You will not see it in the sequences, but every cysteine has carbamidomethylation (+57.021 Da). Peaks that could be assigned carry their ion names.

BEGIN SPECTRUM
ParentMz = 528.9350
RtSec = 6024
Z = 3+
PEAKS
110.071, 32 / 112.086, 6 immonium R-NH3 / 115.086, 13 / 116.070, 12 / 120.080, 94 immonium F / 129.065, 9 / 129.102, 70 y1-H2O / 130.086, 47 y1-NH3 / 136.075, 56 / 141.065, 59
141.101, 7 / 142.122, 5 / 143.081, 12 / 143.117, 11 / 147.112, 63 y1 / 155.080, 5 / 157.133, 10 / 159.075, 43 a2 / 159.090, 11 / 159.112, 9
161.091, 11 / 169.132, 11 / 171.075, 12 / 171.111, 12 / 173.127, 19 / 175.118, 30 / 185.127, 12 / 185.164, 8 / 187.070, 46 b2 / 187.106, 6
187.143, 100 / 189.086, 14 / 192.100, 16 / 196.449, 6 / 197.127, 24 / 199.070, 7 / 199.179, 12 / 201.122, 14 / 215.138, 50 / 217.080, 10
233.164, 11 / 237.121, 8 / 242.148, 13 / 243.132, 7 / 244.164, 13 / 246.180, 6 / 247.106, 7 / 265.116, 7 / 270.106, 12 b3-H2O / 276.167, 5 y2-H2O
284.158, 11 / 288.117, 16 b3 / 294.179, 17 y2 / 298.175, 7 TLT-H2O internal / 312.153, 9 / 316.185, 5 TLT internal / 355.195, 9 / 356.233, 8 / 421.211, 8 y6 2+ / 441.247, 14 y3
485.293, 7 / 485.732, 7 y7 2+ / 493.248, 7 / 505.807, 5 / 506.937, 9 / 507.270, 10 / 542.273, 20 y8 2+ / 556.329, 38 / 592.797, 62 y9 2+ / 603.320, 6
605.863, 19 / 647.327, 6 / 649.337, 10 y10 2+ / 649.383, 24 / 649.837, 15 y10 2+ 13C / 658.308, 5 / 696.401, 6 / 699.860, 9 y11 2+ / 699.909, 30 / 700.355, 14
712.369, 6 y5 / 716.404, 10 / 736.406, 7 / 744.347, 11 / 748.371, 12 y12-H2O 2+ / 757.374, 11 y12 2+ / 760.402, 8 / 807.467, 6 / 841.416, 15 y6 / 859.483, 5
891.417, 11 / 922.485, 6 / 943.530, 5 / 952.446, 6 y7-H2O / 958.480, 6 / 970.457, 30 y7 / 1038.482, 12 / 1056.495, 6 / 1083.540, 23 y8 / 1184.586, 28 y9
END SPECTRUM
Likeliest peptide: ADTLTLEERDFFK
Confidence: confident
Close rivals: n/a
Modifications: none; Monoisotopic mass: 1583.7831 Da; Precursor mass error: +0.0 ppm; Cleavages seen: 11 of 12; From protein: Septin 9a (SEPTIN9, A0A671XAH9); Protein positions: 506-518

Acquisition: The sample derives from Sparus aurata. The proteins underwent trypsin digestion. MS/MS acquired on Q Exactive.